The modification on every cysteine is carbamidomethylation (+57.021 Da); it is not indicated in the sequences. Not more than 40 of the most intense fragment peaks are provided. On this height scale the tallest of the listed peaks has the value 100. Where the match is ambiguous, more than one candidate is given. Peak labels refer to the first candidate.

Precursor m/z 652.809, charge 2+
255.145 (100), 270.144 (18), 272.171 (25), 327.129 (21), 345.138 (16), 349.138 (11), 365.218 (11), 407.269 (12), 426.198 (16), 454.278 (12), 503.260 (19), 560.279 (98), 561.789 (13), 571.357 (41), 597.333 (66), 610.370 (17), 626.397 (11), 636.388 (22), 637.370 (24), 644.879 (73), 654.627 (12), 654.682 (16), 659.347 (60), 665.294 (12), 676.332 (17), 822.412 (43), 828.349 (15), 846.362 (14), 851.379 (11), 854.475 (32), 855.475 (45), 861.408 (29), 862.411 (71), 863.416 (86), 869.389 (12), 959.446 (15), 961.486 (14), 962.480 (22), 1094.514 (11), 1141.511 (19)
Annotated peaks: {"861.408": "y7", "345.138": "b4", "327.129": "b4-H2O", "426.198": "b5-H2O", "869.389": "b8-H2O"}
Suggested sequence: AGDTVWEQDGVK (confidence 60%)
Neutral mass: 1303.603 Da

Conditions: The sample originates from Myxococcus xanthus DK 1622. Conditions of this sample: strain: DK1622 background; material: cells. Protein digestion was performed with trypsin. Acquisition: HCD on Orbitrap Exploris 480.